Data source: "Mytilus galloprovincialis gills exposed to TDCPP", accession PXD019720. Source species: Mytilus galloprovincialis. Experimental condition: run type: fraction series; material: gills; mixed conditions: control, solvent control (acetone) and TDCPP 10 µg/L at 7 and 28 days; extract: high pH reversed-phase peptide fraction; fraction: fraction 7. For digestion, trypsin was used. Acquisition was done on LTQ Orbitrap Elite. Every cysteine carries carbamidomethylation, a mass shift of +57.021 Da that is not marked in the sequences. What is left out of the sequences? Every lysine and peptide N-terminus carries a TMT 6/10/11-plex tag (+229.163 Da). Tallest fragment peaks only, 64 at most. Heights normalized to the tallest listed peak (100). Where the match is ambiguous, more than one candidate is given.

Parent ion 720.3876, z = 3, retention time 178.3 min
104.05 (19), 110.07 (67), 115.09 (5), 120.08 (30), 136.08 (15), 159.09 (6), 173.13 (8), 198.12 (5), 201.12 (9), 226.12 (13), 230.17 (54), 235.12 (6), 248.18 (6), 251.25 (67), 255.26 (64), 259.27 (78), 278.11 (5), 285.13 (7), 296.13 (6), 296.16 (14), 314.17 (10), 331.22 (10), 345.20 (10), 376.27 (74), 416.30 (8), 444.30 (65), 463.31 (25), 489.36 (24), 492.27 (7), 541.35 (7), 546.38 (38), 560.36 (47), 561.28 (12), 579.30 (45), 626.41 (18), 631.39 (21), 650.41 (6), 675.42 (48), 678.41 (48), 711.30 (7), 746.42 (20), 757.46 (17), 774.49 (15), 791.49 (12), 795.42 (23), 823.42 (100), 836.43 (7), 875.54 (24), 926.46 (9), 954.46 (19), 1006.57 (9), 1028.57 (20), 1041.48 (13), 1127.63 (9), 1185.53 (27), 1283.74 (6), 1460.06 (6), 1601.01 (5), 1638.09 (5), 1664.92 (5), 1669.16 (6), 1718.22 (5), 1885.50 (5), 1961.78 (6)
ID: DFSPFMSSGVTVEGIK
Reliability: almost certain, 99%
Alternatives: none close
Modifications: only the fixed ones | Molecular formula: C92[13C]8H157N19[15N]2O29S | Monoisotopic mass: 2158.1386 Da | Mass error: +1.1 ppm | Intensity explained: 44% | Cleavages seen: 13 of 15 | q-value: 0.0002 | From protein: Profilin (MGAL_10B041021, A0A8B6FT25) | Position in protein: 63-78 | Protein's organism: Mytilus galloprovincialis | Order not shown by the fragments: P4-F5, S8-G9
Identified fragments: 104.05 imm M, 120.08 imm F, 230.17 intact tag, 345.20 b1, 376.27 y1, 489.36 y2, 492.27 b2, 546.38 y3, 561.28 b3-18, 579.30 b3, 675.42 y4, 757.46 y5-17, 774.49 y5, 795.42 a5, 823.42 b5, 875.54 y6, 926.46 a6, 954.46 b6, 1041.48 b7, 1185.53 b9